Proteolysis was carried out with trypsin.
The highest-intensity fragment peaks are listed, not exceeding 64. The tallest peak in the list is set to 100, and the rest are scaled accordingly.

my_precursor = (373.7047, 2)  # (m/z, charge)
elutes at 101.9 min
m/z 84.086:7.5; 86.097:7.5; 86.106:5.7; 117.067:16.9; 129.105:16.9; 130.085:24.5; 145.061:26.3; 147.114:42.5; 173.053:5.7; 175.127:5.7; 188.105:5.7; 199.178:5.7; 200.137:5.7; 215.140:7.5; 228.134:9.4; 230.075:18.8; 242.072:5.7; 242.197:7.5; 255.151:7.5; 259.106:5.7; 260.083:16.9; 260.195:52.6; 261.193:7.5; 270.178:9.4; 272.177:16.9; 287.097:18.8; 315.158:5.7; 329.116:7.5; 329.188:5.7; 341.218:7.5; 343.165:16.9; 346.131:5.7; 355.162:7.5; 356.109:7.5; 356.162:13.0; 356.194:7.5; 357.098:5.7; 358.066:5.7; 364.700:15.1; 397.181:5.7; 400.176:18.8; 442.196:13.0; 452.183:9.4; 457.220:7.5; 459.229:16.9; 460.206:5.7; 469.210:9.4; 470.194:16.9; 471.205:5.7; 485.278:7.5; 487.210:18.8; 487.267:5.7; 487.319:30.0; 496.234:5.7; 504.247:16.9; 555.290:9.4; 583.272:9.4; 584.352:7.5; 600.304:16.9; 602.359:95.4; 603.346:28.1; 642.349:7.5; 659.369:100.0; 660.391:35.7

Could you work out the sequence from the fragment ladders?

The neutral mass calculated from the precursor m/z 373.7047 and charge 2+ is 745.395 Da.

y-ion ladder, read starting at the C-terminus, from H2O plus a proton (19.018):
y1 147.114: +128.096 = K
y2 260.195: +113.081 = L/I
y4 487.319: +227.124 = a gap, perhaps A + R, or L/I + N, or Q + V
y5 602.359: +115.040 = D
y6 659.369: +57.010 = G
Gap from the last y ion to MH+: 87.03 = S

With a proton (1.007) as the starting point, the b ladder from the N-terminus reads:
b2 145.061: +144.054 = a gap, perhaps G + S
b3 260.083: +115.022 = D
b5 487.210: +227.127 = a gap, perhaps A + R, or L/I + N, or Q + V
b6 600.304: +113.094 = L/I
What remains between the final b ion and the whole peptide (MH+, less water)? 128.09 = K

Together the steps give SGD[227.127]LK, with each open stretch written as its mass. Read L as L or I.

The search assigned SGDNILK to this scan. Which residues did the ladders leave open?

227.127: NI, 227.127 by calculation
The whole peptide comes to 745.397 Da, against 745.395 measured.

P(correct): 0.95
Ion assignments: 86.097 immonium L/I, 117.067 a2+, 130.085 y1-NH3+, 145.061 b2+, 147.114 y1+, 173.053 GD internal, 200.137 NI-CO internal, 228.134 NI internal, 230.075 DN internal, 242.072 b3-H2O+, 260.083 b3+, 260.195 y2+, 287.097 GDN internal, 341.218 NIL internal, 343.165 DNI internal, 356.109 b4-H2O+, 357.098 b4-NH3+, 364.700 precursor-H2O++, 400.176 GDNI internal, 469.210 b5-H2O+, 470.194 b5-NH3+, 471.205 b5-NH3+ 13C, 487.210 b5+, 487.319 y4+, 583.272 b6-NH3+, 584.352 y5-H2O+, 600.304 b6+, 602.359 y5+, 642.349 y6-NH3+, 659.369 y6+